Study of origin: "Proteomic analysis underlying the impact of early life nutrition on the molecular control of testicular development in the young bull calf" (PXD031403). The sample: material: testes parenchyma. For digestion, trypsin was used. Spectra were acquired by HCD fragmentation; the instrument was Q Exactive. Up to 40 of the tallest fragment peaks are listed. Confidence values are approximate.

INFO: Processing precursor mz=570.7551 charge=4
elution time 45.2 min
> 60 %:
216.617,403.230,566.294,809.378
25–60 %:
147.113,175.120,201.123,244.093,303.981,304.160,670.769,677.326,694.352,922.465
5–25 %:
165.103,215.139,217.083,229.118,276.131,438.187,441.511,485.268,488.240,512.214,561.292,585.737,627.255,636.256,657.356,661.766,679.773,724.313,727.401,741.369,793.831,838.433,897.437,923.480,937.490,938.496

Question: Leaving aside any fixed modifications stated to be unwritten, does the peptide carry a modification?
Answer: Yes; oxidation on M10.

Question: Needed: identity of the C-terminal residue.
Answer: Arginine, written R.

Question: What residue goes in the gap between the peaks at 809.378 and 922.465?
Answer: The observed gap, 113.087, agrees with the residue mass of leucine or isoleucine (L/I), 113.084.

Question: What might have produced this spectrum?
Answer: FQSSHHPSDM[+15.9949]TSLDQYVER
Match confidence: very strong, 99%

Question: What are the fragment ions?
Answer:
- y1, 175.120
- int. SL, 201.123
- int. LD, 229.118
- int. DQ, 244.093
- b2, 276.131
- y2, 304.160
- y3, 403.230
- b9++, 512.214
- y4, 566.294
- b10++, 585.737
- b11-H2O++, 627.255
- b11++, 636.256
- b12-H2O++, 670.769
- y5-NH3, 677.326
- b12++, 679.773
- y5, 694.352
- b6, 724.313
- b14++, 793.831
- y6, 809.378
- y7, 922.465

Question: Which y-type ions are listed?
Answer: y1, y2, y3, y4, y5, y6 and y7.